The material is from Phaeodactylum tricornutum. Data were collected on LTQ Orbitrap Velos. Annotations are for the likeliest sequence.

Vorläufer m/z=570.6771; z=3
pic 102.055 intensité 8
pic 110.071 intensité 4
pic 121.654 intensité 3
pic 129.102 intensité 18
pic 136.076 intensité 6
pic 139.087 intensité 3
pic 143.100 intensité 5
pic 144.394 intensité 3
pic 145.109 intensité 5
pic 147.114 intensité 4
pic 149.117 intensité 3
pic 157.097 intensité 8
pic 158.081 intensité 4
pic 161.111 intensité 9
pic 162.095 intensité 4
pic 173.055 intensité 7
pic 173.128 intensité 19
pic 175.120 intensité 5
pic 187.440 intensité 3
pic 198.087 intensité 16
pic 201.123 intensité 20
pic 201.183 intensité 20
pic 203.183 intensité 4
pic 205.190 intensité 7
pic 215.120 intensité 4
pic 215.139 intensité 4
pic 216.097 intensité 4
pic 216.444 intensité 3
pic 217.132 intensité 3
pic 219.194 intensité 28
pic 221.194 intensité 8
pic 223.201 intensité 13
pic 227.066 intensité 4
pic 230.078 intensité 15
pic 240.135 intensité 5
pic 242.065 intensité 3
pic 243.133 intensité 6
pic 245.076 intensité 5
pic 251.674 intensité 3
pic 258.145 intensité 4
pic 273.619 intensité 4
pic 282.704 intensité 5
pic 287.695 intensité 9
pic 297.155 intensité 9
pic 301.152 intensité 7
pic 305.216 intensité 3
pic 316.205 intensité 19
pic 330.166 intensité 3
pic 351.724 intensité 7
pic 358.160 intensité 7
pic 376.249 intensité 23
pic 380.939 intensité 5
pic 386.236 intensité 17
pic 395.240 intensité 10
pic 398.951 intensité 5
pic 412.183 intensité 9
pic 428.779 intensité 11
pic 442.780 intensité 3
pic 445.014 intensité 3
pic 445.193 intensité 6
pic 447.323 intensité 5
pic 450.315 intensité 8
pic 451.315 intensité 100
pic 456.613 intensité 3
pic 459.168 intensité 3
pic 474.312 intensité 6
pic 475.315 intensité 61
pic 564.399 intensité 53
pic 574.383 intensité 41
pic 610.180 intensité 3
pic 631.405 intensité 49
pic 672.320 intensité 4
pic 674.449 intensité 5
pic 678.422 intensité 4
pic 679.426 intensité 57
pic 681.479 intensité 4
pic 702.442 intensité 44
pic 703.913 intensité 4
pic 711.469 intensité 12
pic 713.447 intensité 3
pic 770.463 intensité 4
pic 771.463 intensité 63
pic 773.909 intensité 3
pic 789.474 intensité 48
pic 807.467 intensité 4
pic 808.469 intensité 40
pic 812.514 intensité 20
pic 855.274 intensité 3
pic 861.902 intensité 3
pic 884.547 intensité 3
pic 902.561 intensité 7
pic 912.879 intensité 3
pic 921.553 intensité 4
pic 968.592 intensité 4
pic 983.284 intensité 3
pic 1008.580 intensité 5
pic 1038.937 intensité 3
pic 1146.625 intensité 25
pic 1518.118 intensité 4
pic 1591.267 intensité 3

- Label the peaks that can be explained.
  451.315 [y1], 564.399 [y2], 282.704 [y2^2+], 679.426 [y3], 808.469 [y4], 921.553 [y5], 1008.580 [y6], 376.249 [b1], 475.315 [b2], 574.383 [b3], 631.405 [b4], 702.442 [b5], 789.474 [b6], 902.561 [b7], 1146.625 [b9], 771.463 [b6-H2O], 884.547 [b7-H2O], 447.323 [a2], 674.449 [a5], 129.102 [int. VG-CO], 157.097 [int. VG], 173.128 [int. SL-CO], 198.087 [int. GAS-H2O], 201.123 [int. SL], 215.139 [int. LE-CO], 216.097 [int. GAS], 227.066 [int. ED-H2O], 243.133 [int. LE], 245.076 [int. ED], 330.166 [int. SLE], 358.160 [int. LED], 445.193 [int. SLED], 102.055 [E immonium], 305.216 [intact tag]

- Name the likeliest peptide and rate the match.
  [+304.2054]-AVVGASLEDIK[+304.2054] - 0.99

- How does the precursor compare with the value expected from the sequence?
  That is an error of -5.3 ppm, since the calculated m/z is 570.6801.

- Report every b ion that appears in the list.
  b1, b2, b3, b4, b5, b6, b7 and b9.